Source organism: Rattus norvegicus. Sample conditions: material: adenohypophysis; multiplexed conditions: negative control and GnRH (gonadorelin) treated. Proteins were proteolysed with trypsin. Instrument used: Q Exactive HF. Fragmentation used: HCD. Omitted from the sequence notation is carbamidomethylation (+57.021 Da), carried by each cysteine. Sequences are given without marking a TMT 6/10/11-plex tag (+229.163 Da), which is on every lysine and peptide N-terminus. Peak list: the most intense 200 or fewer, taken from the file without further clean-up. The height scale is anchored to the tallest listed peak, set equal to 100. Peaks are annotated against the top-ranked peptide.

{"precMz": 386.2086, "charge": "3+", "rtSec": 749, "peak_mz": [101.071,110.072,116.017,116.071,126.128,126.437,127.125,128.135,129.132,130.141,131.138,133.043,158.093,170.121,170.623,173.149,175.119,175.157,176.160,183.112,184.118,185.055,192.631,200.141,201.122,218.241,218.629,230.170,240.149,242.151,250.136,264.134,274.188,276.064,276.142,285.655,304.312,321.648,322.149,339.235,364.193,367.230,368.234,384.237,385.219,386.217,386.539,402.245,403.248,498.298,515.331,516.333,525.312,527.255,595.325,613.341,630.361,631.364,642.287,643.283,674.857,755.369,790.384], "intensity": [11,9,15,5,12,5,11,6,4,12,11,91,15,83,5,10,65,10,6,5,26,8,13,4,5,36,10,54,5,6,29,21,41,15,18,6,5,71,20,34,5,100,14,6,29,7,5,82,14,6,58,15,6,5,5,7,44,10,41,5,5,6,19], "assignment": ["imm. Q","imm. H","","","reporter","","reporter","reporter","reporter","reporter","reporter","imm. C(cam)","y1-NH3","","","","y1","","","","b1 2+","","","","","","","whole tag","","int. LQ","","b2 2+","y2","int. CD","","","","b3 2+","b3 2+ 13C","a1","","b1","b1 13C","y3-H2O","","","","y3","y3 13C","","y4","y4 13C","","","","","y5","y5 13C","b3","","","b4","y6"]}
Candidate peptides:
#1 HCDLQVR, probability 99%
Calculated monoisotopic mass: 1155.6022 Da; Error: +1.6 ppm; Cleavages seen: 6 of 6; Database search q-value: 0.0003; Protein match: Eukaryotic translation initiation factor 3 subunit A (Eif3a, Q1JU68); Protein's organism: Rattus norvegicus; Stretches of unproven order: none